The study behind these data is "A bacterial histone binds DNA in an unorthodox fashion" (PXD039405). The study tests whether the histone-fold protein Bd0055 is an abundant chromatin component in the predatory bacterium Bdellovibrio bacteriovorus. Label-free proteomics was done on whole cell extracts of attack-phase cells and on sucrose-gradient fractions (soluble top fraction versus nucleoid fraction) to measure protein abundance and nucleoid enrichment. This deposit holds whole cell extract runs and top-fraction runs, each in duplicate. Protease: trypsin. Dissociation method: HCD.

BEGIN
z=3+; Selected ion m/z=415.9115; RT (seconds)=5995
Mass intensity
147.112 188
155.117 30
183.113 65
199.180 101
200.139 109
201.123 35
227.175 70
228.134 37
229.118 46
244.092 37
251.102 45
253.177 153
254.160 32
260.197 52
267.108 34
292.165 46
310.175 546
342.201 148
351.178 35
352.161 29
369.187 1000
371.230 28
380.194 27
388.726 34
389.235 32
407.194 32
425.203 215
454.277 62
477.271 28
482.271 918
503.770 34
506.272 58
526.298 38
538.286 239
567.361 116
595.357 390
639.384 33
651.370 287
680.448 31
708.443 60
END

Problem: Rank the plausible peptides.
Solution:
  RPDLILLDYK (confidence 99%)

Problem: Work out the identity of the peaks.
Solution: 147.112 -> y1 | 199.180 -> int(LI-CO) | 201.123 -> int(DL-CO) | 227.175 -> int(LI) | 229.118 -> int(DL) | 254.160 -> b2 | 292.165 -> y2-H2O | 310.175 -> y2 | 342.201 -> int(DLI) | 351.178 -> b3-H2O | 352.161 -> b3-NH3 | 369.187 -> b3 | 407.194 -> y3-H2O | 425.203 -> y3 | 454.277 -> a4 | 482.271 -> b4 | 538.286 -> y4 | 567.361 -> a5 | 595.357 -> b5 | 651.370 -> y5 | 680.448 -> a6 | 708.443 -> b6

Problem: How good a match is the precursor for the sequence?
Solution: Calculated m/z: 415.9116; error: -0.2 ppm.

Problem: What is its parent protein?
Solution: DNA-binding response regulator (B9G79_17160, A0A1Z3NCG6, Bdellovibrio bacteriovorus), residues 64 to 73; number of other genes with the same peptide: 3.

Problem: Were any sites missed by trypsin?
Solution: No site was missed.

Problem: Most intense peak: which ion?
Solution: m/z 369.187 is b3: the first 3 residues (RPD), charge 1+.